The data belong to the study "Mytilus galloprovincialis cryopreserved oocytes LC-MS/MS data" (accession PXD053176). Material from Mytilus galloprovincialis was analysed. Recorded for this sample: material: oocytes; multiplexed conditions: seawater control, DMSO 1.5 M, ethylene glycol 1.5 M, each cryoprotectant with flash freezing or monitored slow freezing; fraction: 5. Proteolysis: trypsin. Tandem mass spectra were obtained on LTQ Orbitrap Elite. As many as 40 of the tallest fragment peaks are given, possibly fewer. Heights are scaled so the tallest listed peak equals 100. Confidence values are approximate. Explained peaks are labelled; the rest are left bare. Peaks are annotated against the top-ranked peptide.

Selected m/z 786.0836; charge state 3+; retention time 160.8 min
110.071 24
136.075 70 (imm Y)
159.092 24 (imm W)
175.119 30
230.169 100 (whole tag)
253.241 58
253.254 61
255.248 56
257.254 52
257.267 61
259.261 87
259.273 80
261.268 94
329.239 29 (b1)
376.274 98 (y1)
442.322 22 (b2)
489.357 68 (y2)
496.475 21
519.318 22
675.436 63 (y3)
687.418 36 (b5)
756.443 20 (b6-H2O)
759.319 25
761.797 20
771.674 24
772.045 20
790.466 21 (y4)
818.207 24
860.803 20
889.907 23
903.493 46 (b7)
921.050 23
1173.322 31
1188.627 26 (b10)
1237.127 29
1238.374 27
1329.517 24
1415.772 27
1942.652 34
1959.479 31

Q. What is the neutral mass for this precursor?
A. The expression (m/z − 1.00728) × 3 evaluates to 2355.229 Da.

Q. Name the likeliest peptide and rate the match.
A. [TMT6plex]-VLTGSSELDGYNTDWLK[TMT6plex]
Conf.: almost certain, 99%

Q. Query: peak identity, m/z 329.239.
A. m/z 329.239 is labelled b1, which refers to the first residue (V), charge 1+.

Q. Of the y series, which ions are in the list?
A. y1, y2, y3 and y4.

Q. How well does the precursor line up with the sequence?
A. Calc. m/z 786.0861, error -3.1 ppm.